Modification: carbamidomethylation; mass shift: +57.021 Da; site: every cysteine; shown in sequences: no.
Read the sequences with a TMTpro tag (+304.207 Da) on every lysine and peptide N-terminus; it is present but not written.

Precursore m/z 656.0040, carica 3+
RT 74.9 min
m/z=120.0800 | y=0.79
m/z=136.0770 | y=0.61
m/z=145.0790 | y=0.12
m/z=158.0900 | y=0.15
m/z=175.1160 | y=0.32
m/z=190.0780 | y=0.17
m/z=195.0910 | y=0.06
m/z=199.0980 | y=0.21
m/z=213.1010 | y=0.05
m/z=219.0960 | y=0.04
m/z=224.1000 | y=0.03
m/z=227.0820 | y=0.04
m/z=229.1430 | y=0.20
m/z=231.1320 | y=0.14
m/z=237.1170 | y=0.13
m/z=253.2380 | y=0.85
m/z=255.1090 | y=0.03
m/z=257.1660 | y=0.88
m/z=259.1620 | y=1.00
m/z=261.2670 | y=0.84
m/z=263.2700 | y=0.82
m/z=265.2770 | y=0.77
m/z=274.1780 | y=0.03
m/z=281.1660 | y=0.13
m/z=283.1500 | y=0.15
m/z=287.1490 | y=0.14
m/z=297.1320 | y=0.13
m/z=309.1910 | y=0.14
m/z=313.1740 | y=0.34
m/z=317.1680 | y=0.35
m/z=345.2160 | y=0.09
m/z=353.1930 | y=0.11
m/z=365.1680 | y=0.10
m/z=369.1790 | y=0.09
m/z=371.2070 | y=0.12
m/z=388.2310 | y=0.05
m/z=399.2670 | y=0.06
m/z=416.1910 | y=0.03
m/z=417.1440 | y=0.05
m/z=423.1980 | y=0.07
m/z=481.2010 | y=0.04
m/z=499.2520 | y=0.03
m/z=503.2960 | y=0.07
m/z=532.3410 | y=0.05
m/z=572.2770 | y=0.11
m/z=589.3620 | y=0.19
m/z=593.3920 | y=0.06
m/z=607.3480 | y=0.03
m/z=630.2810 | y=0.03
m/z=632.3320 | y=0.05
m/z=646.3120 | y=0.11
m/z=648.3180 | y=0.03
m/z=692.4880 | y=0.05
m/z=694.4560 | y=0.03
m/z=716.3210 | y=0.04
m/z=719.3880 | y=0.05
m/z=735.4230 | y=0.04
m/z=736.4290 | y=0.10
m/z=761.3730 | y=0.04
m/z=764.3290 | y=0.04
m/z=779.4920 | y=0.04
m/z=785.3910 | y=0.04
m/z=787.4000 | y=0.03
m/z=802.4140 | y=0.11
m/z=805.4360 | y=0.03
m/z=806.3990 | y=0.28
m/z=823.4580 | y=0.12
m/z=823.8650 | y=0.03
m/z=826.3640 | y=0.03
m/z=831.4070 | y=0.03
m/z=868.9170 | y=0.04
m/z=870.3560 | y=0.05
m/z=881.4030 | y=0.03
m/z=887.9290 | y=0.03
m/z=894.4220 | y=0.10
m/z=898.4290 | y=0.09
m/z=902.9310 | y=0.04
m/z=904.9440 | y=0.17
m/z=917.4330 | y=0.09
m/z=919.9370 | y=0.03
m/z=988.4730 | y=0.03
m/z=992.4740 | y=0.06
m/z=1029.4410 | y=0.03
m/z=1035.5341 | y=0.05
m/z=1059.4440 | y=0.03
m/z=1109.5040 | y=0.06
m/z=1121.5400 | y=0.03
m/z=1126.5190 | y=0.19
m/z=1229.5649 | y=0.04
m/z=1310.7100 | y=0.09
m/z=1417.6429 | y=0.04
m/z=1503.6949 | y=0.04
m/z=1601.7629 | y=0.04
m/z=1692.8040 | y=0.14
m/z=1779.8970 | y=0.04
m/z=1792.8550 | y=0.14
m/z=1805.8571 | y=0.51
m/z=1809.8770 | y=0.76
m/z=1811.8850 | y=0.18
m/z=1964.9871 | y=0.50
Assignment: NLGFSPEDREENVR
Confidence in the match: confident
PTMs: only the fixed ones
Chemical formula: C77[13C]7H133N23[15N]2O29
Calculated mass: 1964.9877 Da
Precursor mass error: +1.3 ppm
Matched intensity: 17%
Neutral mass: 1964.990 Da
Peak identities: 120.08 = immonium F; 158.09 = y1-17; 175.12 = y1; 371.21 = y3-17; 388.23 = y3; 532.34 = b2; 572.28 = y9^2+; 589.36 = b3; 646.31 = y5; 736.43 = b4; 785.39 = y6-17; 802.41 = y6; 823.46 = b5; 887.93 = b13-17^2+; 917.43 = y7; 1029.44 = y8-17; 1126.52 = y9-17; 1417.64 = y12-17; 1692.80 = b12

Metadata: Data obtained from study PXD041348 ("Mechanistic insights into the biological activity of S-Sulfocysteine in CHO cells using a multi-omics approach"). The sample is from Cricetulus griseus. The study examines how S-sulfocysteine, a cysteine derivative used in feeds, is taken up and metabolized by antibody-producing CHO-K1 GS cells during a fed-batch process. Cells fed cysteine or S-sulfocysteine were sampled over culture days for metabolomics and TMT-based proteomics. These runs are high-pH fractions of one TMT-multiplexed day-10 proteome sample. Experimental condition: run type: fraction series; strain: CHO-K1 GS; material: cells; extract: tryptic peptides, high pH reversed-phase fraction; fraction: fraction 1. The protease here was trypsin. MS used: timsTOF Pro.